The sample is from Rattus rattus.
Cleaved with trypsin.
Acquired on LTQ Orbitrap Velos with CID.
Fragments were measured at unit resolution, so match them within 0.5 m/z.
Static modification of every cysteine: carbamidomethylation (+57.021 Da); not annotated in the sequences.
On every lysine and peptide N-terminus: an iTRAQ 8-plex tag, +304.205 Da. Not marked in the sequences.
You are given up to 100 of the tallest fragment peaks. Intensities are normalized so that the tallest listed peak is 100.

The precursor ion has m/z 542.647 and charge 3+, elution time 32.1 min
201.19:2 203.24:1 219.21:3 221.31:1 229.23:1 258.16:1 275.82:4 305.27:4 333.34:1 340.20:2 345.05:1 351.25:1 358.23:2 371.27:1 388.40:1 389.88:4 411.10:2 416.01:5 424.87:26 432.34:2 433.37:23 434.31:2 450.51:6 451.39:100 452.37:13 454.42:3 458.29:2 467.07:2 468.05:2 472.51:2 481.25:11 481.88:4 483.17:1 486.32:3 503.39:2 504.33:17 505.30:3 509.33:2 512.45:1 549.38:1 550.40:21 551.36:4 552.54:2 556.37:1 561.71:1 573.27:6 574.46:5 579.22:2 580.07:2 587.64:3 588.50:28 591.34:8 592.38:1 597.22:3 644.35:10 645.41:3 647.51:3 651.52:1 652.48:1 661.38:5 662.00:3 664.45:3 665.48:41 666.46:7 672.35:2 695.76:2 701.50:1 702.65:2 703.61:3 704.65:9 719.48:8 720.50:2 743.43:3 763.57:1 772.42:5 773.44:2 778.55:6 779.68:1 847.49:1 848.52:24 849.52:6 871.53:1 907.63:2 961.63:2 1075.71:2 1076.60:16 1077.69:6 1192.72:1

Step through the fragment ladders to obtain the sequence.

The precursor m/z of 542.647 at charge 3+ translates to a neutral mass of 1624.919 Da.

y series, read from the C-terminus, starting from water plus a proton (19.018):
y1 451.39: +432.37 = K(+304.21)
y2 550.40: +99.01 = V
y3 665.48: +115.08 = D
y4 778.55: +113.07 = L/I
y5 907.63: +129.08 = E
Gap between the last y ion and the whole peptide (MH+): 718.30 = an unread stretch

In the b series, reading runs from the N-terminus and begins at a proton (1.007):
b1 433.37: +432.36 = Q with the terminal +304.21
b2 504.33: +70.96 = A
b3 591.34: +87.01 = S
b4 719.48: +128.14 = Q
b5 848.52: +129.04 = E
b6 961.63: +113.11 = L/I
b7 1076.60: +114.97 = D
What is left from the last b ion to MH+ less water: 531.32 = maybe K(+304.21) + V; order not shown

The spectrum is assigned to QASQELDVK, calculated mass 1624.925 Da. The steps do not tell L from I, so the letters chosen there are not shown by the ladders.

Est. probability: 99%
Assigned peaks: 275.82 y2++ | 389.88 y4++ | 424.87 b5++ | 433.37 b1+ | 451.39 y1+ | 452.37 y1+ isotope | 454.42 y5++ | 481.25 b6++ | 486.32 b2-H2O+ | 504.33 b2+ | 505.30 b2+ isotope | 550.40 y2+ | 551.36 y2+ isotope | 588.50 b8++ or y8-H2O++ | 591.34 b3+ | 592.38 b3+ isotope | 647.51 y3-H2O+ | 665.48 y3+ | 666.46 y3+ isotope | 719.48 b4+ | 720.50 b4+ isotope | 778.55 y4+ | 779.68 y4+ isotope | 848.52 b5+ | 849.52 b5+ isotope | 907.63 y5+ | 961.63 b6+ | 1076.60 b7+ | 1077.69 b7+ isotope